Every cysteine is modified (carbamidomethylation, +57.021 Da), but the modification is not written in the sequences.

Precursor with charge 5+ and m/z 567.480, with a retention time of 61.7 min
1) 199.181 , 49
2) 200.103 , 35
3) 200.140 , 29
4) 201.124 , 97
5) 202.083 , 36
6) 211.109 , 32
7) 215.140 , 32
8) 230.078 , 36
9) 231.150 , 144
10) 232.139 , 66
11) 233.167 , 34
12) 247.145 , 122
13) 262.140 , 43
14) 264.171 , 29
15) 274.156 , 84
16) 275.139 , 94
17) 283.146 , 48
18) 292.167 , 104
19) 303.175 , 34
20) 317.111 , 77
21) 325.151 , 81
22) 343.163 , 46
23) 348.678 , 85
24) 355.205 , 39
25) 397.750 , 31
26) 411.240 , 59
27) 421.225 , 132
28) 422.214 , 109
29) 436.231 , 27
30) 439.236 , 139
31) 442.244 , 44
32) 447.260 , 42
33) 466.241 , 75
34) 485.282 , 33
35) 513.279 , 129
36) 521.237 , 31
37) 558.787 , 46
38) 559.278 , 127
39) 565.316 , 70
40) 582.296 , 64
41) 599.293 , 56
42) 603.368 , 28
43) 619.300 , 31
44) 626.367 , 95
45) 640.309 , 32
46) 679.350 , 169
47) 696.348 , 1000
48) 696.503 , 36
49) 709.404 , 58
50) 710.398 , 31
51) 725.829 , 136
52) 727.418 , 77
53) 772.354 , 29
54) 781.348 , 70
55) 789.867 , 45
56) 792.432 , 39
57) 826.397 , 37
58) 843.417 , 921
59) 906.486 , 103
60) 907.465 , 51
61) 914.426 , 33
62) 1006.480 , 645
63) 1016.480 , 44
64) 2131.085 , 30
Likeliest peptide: RDGLALTLSNDVQGDDGRPAYGDGKDK
How sure: high
Modified residues: none | Chemical formula: C117H189N37O45 | Calculated monoisotopic mass: 2832.3638 Da | Bond coverage: 10 of 26 | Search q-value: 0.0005 | Precursor neutral mass: 2832.364 Da
Fragment ions: y2 262.140, b7-H2O++ 355.205, b4 442.244, y4 447.260, a5 485.282, b5 513.279, y11++ 582.296, y6 619.300, b6 626.367, b7-H2O 709.404, y14++ 725.829, b7 727.418, y15-NH3++ 781.348, y15++ 789.867
Probably co-isolated: KYFPYNFR (2+, m/z 567.79): b2 292.167, y3 436.231, b3 439.236, y4 599.293, y5 696.348, y6 843.417, y7 1006.480

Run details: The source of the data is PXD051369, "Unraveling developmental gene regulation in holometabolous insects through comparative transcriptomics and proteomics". Sample: Bombyx mori. Sample conditions: material: whole animal; time: pupa, day 3 post-pupation; stage: pupa. Digestion of the proteins employed trypsin. The fragmentation method was HCD, and the measurements were made on Orbitrap Exploris 480.